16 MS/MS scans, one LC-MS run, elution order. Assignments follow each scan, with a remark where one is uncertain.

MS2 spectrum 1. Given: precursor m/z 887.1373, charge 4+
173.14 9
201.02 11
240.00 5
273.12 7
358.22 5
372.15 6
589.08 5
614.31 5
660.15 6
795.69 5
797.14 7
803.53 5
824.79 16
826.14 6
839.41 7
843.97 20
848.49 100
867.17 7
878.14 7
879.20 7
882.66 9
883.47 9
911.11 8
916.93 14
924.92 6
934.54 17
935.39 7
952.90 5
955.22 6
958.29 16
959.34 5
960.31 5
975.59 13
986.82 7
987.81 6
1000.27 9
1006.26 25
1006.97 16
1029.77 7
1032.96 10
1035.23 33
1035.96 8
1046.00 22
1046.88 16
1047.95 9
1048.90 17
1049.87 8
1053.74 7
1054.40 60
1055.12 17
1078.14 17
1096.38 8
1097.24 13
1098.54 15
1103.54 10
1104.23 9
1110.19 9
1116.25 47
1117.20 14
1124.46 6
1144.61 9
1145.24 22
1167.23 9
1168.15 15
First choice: LSGGAGSGSAGSGHEGAN[Deamidated]GNSGGAGSNTTNSGGESPRPMR [85%]
Molecular formula: C135H217N51O60S; Cleavages seen: 10 of 39; Stretches of unproven order: L1-S2, G8-S9, G11-A17, G19-S21, G22-R40
Fragment annotation: 916.93 = y19^2+, 1046.00 = y22^2+, 1103.54 = y23^2+, 934.54 = y30^3+, 958.29 = y31^3+, 1006.26 = y33^3+, 1035.23 = y34^3+, 1054.40 = y35^3+, 1078.14 = y36^3+, 1116.25 = y38^3+, 201.02 = b2, 848.49 = b21-H2O^2+, 173.14 = a2, 358.22 = a5, 882.66 = precursor-H2O^4+

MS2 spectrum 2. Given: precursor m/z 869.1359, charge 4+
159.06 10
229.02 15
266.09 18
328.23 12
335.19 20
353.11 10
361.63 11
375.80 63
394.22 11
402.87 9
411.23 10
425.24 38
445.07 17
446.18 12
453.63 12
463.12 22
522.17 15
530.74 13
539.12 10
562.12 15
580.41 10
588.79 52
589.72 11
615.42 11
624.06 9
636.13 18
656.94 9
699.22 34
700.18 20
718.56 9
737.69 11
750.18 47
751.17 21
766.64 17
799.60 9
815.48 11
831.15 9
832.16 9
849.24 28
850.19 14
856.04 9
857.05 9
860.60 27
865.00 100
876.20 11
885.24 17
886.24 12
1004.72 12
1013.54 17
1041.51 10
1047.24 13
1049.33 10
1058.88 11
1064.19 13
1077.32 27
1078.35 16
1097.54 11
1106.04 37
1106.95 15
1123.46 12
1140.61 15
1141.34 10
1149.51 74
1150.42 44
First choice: HQQQNNVGGNVSGGAGHSN[Deamidated]GNNDENTWHVQTSK [70%]; or HQQQNNVGGNVSGGAGHSNGNN[Deamidated]DENTWHVQTSK [5%]; or HQQQNNVGGNVSGGAGHSNGN[Deamidated]NDENTWHVQTSK [5%]
Localization is not certain.
Fragment annotation for the leading candidate: 335.19 = y3, 463.12 = y4, 562.12 = y5, 699.22 = y6, 885.24 = y7, 1013.54 = y18^2+, 1106.04 = y21^2+, 1149.51 = y22^2+, 266.09 = b2, 522.17 = b4, 636.13 = b5, 750.18 = b6, 375.80 = b6^2+, 849.24 = b7, 425.24 = b7^2+, 453.63 = b8^2+, 539.12 = b10^2+, 588.79 = b11^2+, 445.07 = y4-H2O, 1049.33 = a10 or y19^2+, 1077.32 = b10 or y20^2+, 751.17 = b6 isotope, 850.19 = b7 isotope, 886.24 = y7 isotope

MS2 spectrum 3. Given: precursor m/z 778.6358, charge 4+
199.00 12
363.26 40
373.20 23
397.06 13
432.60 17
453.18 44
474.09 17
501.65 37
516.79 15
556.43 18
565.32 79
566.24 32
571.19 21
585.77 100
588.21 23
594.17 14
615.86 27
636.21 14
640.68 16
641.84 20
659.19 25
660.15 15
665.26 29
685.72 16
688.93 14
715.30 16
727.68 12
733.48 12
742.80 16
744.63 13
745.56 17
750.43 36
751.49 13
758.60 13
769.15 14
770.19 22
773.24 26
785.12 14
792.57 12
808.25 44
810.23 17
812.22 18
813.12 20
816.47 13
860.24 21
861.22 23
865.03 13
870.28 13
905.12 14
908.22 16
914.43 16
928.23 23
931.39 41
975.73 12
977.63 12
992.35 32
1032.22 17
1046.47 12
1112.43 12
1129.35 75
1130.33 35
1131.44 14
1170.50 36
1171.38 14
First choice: NKPRPSQPPPAPPSN[Deamidated]GSGGGTPTASNANTPTR [40%]
Fragment annotation: 373.20 = y3, 474.09 = y4, 588.21 = y5, 659.19 = y6, 773.24 = y7, 860.24 = y8, 931.39 = y9, 1032.22 = y10, 516.79 = y10^2+, 1129.35 = y11, 565.32 = y11^2+, 615.86 = y12^2+, 744.63 = y16^2+, 808.25 = b7, 453.18 = b8^2+, 501.65 = b9^2+, 1170.50 = b11, 585.77 = b11^2+, 992.35 = b21^2+, 1112.43 = y11-NH3, 1046.47 = y23-H2O^2+, 571.19 = y5-NH3 or b17^3+, 1130.33 = y11 isotope, 1171.38 = b11 isotope

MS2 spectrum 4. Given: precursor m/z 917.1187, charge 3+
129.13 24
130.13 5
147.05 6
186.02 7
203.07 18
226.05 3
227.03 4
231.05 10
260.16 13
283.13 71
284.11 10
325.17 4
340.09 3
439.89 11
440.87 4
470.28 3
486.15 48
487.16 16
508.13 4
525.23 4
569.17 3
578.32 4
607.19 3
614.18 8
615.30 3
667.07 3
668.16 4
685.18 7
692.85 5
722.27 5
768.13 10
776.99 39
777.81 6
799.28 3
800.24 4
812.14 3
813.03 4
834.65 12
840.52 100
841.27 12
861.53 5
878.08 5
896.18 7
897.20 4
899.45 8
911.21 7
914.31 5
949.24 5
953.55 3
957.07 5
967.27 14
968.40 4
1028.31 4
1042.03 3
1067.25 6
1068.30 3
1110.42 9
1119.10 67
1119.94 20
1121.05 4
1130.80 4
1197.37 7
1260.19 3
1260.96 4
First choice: TEPGKPGAVDSSAPAGGNQNNN[Deamidated]AKPEIK [45%]; or TEPGKPGAVDSSAPAGGNQNN[Deamidated]NAKPEIK [30%]; or TEPGKPGAVDSSAPAGGNQN[Deamidated]NNAKPEIK [10%]; or TEPGKPGAVDSSAPAGGN[Deamidated]QNNNAKPEIK [5%]
Localization is not certain.
Fragment annotation for the leading candidate: 147.05 = y1, 260.16 = y2, 486.15 = y4, 614.18 = y5, 685.18 = y6, 800.24 = y7, 914.31 = y8, 1028.31 = y9, 692.85 = y13^2+, 776.99 = y15^2+, 899.45 = y18^2+, 957.07 = y19^2+, 1042.03 = y21^2+, 1119.10 = y23^2+, 1260.19 = y26^2+, 840.52 = y26^3+, 231.05 = b2, 1197.37 = b13, 861.53 = b19^2+, 203.07 = a2, 768.13 = y15-H2O^2+ or y15-NH3^2+, 834.65 = y26-H2O^3+ or y26-NH3^3+, 1110.42 = y23-NH3^2+ or y23-H2O^2+, 487.16 = y4 isotope, 615.30 = y5 isotope

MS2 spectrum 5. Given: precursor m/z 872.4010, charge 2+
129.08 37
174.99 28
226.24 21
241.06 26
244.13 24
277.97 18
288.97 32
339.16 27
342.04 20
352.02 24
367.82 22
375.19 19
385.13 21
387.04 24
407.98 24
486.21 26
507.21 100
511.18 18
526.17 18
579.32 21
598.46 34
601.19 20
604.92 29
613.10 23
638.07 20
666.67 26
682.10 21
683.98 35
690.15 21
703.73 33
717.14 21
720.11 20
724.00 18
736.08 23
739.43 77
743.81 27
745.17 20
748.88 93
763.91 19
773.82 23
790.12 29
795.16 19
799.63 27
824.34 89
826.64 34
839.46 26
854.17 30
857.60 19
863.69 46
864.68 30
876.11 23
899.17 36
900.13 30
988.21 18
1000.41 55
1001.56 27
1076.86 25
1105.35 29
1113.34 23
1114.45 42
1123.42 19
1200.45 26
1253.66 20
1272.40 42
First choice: FTHSASLTYNN[Deamidated]GSTSR [85%]
Molecular formula: C73H110N22O28; Cleavages seen: 7 of 15; Stretches of unproven order: F1-A5, N10-N11, G12-S15
Fragment annotation: 174.99 = y1, 507.21 = y5, 736.08 = y7, 899.17 = y8, 1000.41 = y9, 1113.34 = y10, 1200.45 = y11, 244.13 = y2-H2O, 526.17 = b5-H2O, 613.10 = b6-H2O, 1105.35 = b10-NH3, 863.69 = precursor-H2O^2+, 1001.56 = y9 isotope

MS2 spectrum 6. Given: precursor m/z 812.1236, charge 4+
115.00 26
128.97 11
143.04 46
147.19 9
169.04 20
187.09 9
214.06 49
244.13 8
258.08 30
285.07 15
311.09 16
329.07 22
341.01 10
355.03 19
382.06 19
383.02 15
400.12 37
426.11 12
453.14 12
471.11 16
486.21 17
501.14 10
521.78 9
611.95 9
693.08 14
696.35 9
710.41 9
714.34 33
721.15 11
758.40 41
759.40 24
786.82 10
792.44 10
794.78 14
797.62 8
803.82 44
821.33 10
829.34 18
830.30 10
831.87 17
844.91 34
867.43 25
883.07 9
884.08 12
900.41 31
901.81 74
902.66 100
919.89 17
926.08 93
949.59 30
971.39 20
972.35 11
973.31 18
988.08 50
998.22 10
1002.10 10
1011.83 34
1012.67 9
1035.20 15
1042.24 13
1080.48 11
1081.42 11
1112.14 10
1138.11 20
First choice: AAAADAAGDAADN[Deamidated]GTSKDGEDAADAAAAAPAKESVK [70%]
Fragment annotation: 147.19 = y1, 758.40 = y7, 829.34 = y8, 900.41 = y9, 521.78 = y11^2+, 1080.48 = y23^2+, 797.62 = y25^3+, 821.33 = y26^3+, 844.91 = y27^3+, 926.08 = y30^3+, 988.08 = y32^3+, 1011.83 = y33^3+, 143.04 = b2, 214.06 = b3, 285.07 = b4, 400.12 = b5, 471.11 = b6, 714.34 = b9, 971.39 = b12, 453.14 = b6-H2O, 115.00 = a2, 486.21 = y10^2+ or b12^2+, 1138.11 = y24^2+ or b26^2+, 759.40 = y7 isotope, 830.30 = y8 isotope, 972.35 = b12 isotope

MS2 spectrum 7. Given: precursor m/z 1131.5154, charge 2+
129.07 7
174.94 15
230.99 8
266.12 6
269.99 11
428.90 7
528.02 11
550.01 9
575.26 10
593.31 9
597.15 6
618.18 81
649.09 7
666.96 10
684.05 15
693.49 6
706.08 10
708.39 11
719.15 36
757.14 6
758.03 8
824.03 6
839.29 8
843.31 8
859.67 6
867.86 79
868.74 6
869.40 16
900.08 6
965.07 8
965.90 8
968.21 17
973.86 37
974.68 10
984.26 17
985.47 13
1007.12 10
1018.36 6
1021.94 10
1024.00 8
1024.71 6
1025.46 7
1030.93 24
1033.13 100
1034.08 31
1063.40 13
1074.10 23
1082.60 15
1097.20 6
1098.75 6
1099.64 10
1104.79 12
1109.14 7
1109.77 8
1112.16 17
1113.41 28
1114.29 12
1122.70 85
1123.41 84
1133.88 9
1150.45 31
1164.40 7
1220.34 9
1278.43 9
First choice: NSGGPN[Deamidated]GVYHQSSGSLTPTMNR [95%]
Molecular formula: C92H144N30O35S; Cleavages seen: 12 of 21; Stretches of unproven order: N1-S2, P5-N6, S13-L16, P18-N21
Fragment annotation: 174.94 = y1, 618.18 = y5, 719.15 = y6, 1063.40 = y10, 1150.45 = y11, 1278.43 = y12, 708.39 = y13^2+, 839.29 = y15^2+, 867.86 = y16^2+, 973.86 = y18^2+, 1030.93 = y20^2+, 528.02 = b6, 684.05 = b8, 984.26 = b10, 1021.94 = y20-H2O^2+, 230.99 = a3, 1122.70 = precursor-H2O^2+, 1123.41 = precursor-NH3^2+

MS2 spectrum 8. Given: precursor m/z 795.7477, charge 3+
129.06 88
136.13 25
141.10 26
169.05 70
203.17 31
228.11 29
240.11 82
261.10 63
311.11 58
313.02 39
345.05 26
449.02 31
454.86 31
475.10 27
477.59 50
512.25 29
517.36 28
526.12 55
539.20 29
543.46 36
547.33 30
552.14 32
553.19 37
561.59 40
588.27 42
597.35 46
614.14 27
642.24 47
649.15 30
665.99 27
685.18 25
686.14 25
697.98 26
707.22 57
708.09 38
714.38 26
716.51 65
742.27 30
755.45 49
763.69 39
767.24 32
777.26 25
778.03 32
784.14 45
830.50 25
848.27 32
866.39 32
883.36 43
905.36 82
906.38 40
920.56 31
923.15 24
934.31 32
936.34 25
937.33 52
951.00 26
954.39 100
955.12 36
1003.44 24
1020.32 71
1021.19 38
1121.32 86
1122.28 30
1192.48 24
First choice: QAIKDEVVAPAAATN[Deamidated]GGTNTTINK [90%]
Molecular formula: C100H169N29O38; Cleavages seen: 12 of 23; Stretches of unproven order: Q1-I3, K4-E6, G17-T20, T21-I22, N23-K24
Fragment annotation: 261.10 = y2, 475.10 = y4, 848.27 = y8, 905.36 = y9, 1020.32 = y10, 1121.32 = y11, 1192.48 = y12, 716.51 = y15^2+, 313.02 = b3, 685.18 = b6, 883.36 = b8, 954.39 = b9, 477.59 = b9^2+, 526.12 = b10^2+, 597.35 = b12^2+, 539.20 = b5-NH3, 936.34 = b9-H2O, 906.38 = y9 isotope, 1021.19 = y10 isotope, 1122.28 = y11 isotope

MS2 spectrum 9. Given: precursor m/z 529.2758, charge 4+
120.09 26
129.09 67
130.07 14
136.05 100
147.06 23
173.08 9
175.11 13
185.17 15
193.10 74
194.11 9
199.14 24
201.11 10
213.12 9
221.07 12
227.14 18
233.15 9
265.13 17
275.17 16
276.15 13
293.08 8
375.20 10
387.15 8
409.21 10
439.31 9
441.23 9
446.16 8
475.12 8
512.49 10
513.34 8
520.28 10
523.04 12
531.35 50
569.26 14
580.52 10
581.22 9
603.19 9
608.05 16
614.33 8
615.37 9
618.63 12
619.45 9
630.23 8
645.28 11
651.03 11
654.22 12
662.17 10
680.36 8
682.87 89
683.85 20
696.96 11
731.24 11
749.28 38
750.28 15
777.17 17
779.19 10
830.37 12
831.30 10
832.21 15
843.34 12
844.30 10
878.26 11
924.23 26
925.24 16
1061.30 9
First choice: YEAKDN[Deamidated]GVVLFKPFDDKK [85%]
Molecular formula: C98H148N22O30; Cleavages seen: 8 of 17; Stretches of unproven order: Y1-E2, A3-N6, L10-K12, P13-D16
Fragment annotation: 147.06 = y1, 275.17 = y2, 749.28 = y6, 375.20 = y6^2+, 569.26 = y9^2+, 446.16 = y11^3+, 696.96 = y12^2+, 293.08 = b2, 779.19 = b7, 878.26 = b8, 682.87 = b12^2+, 614.33 = b16^3+, 129.09 = y1-H2O, 475.12 = b4-NH3, 265.13 = a2, 120.09 = F immonium, 136.05 = Y immonium, 750.28 = y6 isotope

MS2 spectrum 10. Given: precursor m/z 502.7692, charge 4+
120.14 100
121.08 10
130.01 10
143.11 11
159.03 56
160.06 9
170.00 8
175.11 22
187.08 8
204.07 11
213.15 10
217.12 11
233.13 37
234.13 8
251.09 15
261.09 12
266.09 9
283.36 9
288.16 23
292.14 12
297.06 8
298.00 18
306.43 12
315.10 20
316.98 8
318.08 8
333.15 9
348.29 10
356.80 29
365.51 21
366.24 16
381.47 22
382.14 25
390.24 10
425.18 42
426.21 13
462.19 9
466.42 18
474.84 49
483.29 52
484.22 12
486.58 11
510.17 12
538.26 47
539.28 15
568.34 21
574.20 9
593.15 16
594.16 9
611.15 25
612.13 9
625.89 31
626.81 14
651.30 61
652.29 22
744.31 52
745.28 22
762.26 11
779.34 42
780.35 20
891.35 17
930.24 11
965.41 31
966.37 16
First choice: MLHQTFN[Deamidated]GIWQLLHIR [98%]
Molecular formula: C93H142N26O22S; Cleavages seen: 13 of 15; Stretches of unproven order: M1-H3
Fragment annotation: 175.11 = y1, 288.16 = y2, 425.18 = y3, 213.15 = y3^2+, 538.26 = y4, 651.30 = y5, 779.34 = y6, 390.24 = y6^2+, 965.41 = y7, 483.29 = y7^2+, 568.34 = y9^2+, 625.89 = y10^2+, 382.14 = b3, 510.17 = b4, 611.15 = b5, 930.24 = b8, 593.15 = b5-H2O, 217.12 = a2, 120.14 = F immonium, 159.03 = W immonium, 426.21 = y3 isotope, 539.28 = y4 isotope, 612.13 = b5 isotope, 652.29 = y5 isotope, 780.35 = y6 isotope, 966.37 = y7 isotope

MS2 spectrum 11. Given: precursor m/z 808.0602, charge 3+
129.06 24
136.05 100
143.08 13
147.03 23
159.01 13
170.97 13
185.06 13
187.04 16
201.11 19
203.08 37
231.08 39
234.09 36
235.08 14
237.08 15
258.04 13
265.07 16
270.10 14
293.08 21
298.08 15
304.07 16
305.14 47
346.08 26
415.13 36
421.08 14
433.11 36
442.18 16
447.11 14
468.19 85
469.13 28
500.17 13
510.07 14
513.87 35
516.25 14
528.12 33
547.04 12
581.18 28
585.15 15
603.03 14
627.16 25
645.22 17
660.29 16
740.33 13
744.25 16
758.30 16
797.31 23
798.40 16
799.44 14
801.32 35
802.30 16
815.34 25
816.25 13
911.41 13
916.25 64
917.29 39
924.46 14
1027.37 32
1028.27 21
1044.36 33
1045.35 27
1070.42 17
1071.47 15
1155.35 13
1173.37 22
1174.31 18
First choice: TEDSIVLGIGTYEQN[Deamidated]GYIYASK [95%]
Molecular formula: C108H164N24O39; Cleavages seen: 16 of 21; Stretches of unproven order: T1-E2, I5-V6, I9-Y12
Fragment annotation: 147.03 = y1, 234.09 = y2, 305.14 = y3, 468.19 = y4, 581.18 = y5, 744.25 = y6, 801.32 = y7, 916.25 = y8, 1044.36 = y9, 1173.37 = y10, 231.08 = b2, 346.08 = b3, 433.11 = b4, 645.22 = b6, 758.30 = b7, 815.34 = b8, 129.06 = y1-H2O, 1027.37 = y9-NH3, 415.13 = b4-H2O, 528.12 = b5-H2O, 627.16 = b6-H2O, 740.33 = b7-H2O, 797.31 = b8-H2O, 203.08 = a2, 136.05 = Y immonium, 469.13 = y4 isotope, 802.30 = y7 isotope, 816.25 = b8 isotope, 917.29 = y8 isotope, 1028.27 = y9-NH3 isotope, 1045.35 = y9 isotope, 1174.31 = y10 isotope

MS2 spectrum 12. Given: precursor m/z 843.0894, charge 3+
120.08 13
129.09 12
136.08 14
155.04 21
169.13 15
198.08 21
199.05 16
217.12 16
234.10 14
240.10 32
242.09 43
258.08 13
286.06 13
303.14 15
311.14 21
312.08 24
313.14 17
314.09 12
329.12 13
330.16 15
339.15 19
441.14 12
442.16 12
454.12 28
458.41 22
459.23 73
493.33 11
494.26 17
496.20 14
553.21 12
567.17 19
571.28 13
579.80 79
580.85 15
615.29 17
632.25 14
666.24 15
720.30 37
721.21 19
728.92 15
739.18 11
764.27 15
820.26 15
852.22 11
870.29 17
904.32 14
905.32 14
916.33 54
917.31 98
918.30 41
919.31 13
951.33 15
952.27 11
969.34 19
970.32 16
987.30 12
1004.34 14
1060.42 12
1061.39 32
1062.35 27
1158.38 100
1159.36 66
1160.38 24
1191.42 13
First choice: ESSPLQDIVLQSAPGSPGMSLEQR with an M+1 precursor [90%]
Molecular formula: C106H176N30O39S; Cleavages seen: 10 of 23; Stretches of unproven order: E1-I8, L10-S12, G18-M19, S20-E22, Q23-R24
Fragment annotation: 303.14 = y2, 632.25 = y5, 820.26 = y7, 917.31 = y8, 459.23 = y8^2+, 1004.34 = y9, 1061.39 = y10, 1158.38 = y11, 579.80 = y11^2+, 615.29 = y12^2+, 870.29 = b8, 969.34 = b9, 987.30 = y9-NH3, 496.20 = b5-H2O, 739.18 = b7-H2O, 852.22 = b8-H2O, 951.33 = b9-H2O, 286.06 = y2-NH3 or b3-H2O, 918.30 = y8 isotope, 952.27 = b9-H2O isotope, 1062.35 = y10 isotope, 1159.36 = y11 isotope

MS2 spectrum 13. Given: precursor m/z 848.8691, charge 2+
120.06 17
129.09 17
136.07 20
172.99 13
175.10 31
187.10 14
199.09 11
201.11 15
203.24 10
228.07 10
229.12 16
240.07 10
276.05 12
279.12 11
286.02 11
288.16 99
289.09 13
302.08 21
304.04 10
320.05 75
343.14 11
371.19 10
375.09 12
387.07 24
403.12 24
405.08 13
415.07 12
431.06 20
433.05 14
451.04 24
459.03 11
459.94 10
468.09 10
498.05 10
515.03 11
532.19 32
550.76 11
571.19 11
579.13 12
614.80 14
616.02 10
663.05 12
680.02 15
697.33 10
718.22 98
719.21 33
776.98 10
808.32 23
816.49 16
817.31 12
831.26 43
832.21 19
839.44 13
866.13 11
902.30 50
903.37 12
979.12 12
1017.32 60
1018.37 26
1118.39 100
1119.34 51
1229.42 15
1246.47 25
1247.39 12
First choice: N[Deamidated]GMM[Oxidation]QTDAIWEDLR [55%]; or N[Deamidated]GM[Oxidation]MQTDAIWEDLR [45%]
Localization is not certain.
Fragment annotation for the leading candidate: 175.10 = y1, 288.16 = y2, 403.12 = y3, 532.19 = y4, 718.22 = y5, 831.26 = y6, 902.30 = y7, 1017.32 = y8, 1118.39 = y9, 1246.47 = y10, 697.33 = y11^2+, 172.99 = b2, 304.04 = b3, 451.04 = b4, 579.13 = b5, 680.02 = b6, 866.13 = b8, 979.12 = b9, 1229.42 = y10-NH3, 286.02 = b3-H2O, 433.05 = b4-H2O, 663.05 = b6-NH3, 276.05 = a3, 719.21 = y5 isotope, 832.21 = y6 isotope, 903.37 = y7 isotope, 1018.37 = y8 isotope, 1119.34 = y9 isotope, 1247.39 = y10 isotope

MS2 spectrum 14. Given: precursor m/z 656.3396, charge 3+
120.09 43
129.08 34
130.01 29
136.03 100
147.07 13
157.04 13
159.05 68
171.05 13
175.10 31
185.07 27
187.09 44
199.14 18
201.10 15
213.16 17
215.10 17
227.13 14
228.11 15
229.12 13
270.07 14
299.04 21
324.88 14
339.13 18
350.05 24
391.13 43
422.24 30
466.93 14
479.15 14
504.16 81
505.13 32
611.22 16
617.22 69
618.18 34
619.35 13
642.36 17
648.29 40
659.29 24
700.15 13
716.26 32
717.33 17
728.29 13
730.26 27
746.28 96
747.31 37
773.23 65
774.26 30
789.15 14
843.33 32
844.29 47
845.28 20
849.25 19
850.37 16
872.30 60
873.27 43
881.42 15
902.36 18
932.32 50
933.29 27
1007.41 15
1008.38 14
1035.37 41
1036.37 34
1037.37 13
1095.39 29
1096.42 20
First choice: RLSFPN[Deamidated]GVYWELLSER [85%]
Molecular formula: C91H135N23O26; Cleavages seen: 9 of 15; Stretches of unproven order: R1-L2, S3-N6, S14-E15
Fragment annotation: 175.10 = y1, 391.13 = y3, 617.22 = y5, 746.28 = y6, 932.32 = y7, 1095.39 = y8, 849.25 = y14^2+, 270.07 = b2, 716.26 = b6, 773.23 = b7, 872.30 = b8, 1035.37 = b9, 611.22 = b10^2+, 157.04 = y1-H2O, 728.29 = y6-H2O, 339.13 = b3-H2O, 129.08 = a1, 504.16 = y4 or b4, 120.09 = F immonium, 136.03 = Y immonium, 159.05 = W immonium, 618.18 = y5 isotope, 717.33 = b6 isotope, 747.31 = y6 isotope, 774.26 = b7 isotope, 873.27 = b8 isotope, 933.29 = y7 isotope, 1096.42 = y8 isotope

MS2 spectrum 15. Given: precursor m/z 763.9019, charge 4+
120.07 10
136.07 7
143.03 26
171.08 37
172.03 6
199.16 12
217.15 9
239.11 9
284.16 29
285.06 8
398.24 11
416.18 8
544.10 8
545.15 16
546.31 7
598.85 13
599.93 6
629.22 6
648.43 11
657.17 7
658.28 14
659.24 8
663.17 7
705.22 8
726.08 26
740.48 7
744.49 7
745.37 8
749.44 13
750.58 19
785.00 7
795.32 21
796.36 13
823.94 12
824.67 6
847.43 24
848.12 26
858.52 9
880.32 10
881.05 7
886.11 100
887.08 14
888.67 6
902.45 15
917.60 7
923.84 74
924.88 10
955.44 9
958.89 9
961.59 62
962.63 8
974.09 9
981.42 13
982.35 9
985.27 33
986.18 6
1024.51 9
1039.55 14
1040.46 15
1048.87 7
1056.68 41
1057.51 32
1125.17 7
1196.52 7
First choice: VALLDAGYHPVLSFASDVSQSVHLEAVAR with an M+1 precursor [99%]
Molecular formula: C137H215N37O42; Cleavages seen: 20 of 28; Stretches of unproven order: G7-Y8, P10-V11, S16-D17, S19-Q20, S21-V22, A26-R29
Fragment annotation: 416.18 = y4, 545.15 = y5, 658.28 = y6, 795.32 = y7, 981.42 = y9, 1196.52 = y11, 598.85 = y11^2+, 648.43 = y12^2+, 749.44 = y14^2+, 785.00 = y15^2+, 858.52 = y16^2+, 902.45 = y17^2+, 958.89 = y18^2+, 1056.68 = y20^2+, 1125.17 = y21^2+, 750.58 = y21^3+, 823.94 = y23^3+, 847.43 = y24^3+, 886.11 = y25^3+, 923.84 = y26^3+, 961.59 = y27^3+, 985.27 = y28^3+, 171.08 = b2, 284.16 = b3, 199.16 = b4^2+, 740.48 = y14-H2O^2+, 143.03 = a2, 398.24 = y7^2+ or y4-H2O, 120.07 = F immonium, 136.07 = Y immonium, 546.31 = y5 isotope, 796.36 = y7 isotope, 982.35 = y9 isotope

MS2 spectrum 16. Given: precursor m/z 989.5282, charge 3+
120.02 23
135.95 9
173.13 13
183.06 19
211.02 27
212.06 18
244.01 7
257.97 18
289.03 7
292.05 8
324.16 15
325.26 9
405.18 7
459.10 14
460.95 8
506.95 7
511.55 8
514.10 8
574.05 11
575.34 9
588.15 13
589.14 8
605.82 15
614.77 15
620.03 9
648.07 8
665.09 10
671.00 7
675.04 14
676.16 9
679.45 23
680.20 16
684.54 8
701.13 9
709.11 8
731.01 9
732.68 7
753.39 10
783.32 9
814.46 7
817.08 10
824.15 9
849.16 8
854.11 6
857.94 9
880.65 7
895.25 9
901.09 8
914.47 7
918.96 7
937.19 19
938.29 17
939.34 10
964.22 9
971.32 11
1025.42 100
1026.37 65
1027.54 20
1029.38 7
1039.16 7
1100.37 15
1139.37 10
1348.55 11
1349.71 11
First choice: SIGGGSHDLLYQEFLPLLPN[Deamidated]LLEGLNR [85%]; or SIGGGSHDLLYQEFLPLLPNLLEGLNR with an M+1 precursor [10%]
Deamidation and a 13C precursor both add about 1 Da.
Molecular formula: C135H212N34O41; Cleavages seen: 13 of 26; Stretches of unproven order: S1-G3, G4-L9, F14-P16, P19-N20, E23-L25, N26-R27
Fragment annotation for the leading candidate: 289.03 = y2, 588.15 = y5, 701.13 = y6, 814.46 = y7, 1026.37 = y9, 514.10 = y9^2+, 1139.37 = y10, 257.97 = b3, 824.15 = b9, 937.19 = b10, 1100.37 = b11, 614.77 = b12^2+, 679.45 = b13^2+, 857.94 = b16^2+, 914.47 = b17^2+, 971.32 = b18^2+, 183.06 = b2-H2O, 459.10 = y4 or b6, 120.02 = F immonium, 135.95 = Y immonium, 1027.54 = y9 isotope

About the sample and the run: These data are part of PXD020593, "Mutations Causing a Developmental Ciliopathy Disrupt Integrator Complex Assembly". Species listed for the study: Drosophila melanogaster and Homo sapiens. Experimental condition: strain: S2. The proteins were cleaved with trypsin. Spectra were acquired on Orbitrap Fusion. Fragment m/z values are accurate only to about 0.5.